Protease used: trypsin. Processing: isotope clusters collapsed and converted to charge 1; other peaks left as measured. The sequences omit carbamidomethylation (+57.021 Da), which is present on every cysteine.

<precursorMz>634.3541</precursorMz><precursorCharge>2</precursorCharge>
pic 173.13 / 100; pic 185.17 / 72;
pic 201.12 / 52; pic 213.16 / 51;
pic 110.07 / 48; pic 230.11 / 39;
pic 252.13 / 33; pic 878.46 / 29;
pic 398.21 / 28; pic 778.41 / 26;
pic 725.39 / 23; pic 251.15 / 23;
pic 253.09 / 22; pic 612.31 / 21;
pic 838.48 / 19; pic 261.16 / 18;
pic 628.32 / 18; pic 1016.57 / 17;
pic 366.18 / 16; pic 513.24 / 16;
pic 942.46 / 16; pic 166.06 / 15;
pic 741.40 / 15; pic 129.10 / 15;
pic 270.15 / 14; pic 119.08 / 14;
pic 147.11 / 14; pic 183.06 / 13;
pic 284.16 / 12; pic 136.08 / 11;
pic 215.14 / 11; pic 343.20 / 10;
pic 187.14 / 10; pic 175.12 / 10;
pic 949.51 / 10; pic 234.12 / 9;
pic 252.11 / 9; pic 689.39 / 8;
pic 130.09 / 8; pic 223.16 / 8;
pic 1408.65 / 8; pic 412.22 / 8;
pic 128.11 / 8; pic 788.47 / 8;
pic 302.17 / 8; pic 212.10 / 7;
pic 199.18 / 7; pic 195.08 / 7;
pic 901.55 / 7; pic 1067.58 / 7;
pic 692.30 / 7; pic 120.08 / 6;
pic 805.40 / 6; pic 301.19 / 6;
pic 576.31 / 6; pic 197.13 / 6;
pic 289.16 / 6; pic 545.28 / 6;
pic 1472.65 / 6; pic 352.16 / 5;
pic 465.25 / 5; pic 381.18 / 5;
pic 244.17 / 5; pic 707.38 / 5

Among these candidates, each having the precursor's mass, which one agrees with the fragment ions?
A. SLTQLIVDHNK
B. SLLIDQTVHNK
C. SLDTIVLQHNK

It is A, SLTQLIVDHNK. b and y ions matched to peaks: 10 for A, 5 for B and 5 for C.

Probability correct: 99%
Matched peaks:
mz,ion
110.07,imm. H
129.10,y1-H2O
130.09,y1-NH3
147.11,y1
173.13,a2
201.12,b2
261.16,y2
284.16,b3-H2O
302.17,b3
343.20,int. LTQ
352.16,int. VDH
381.18,y3-NH3
398.21,y3
412.22,b4-H2O
465.25,int. IVDH
513.24,y4
612.31,y5
707.38,y6-H2O
725.39,y6
838.48,y7
949.51,y8-NH3
1067.58,y9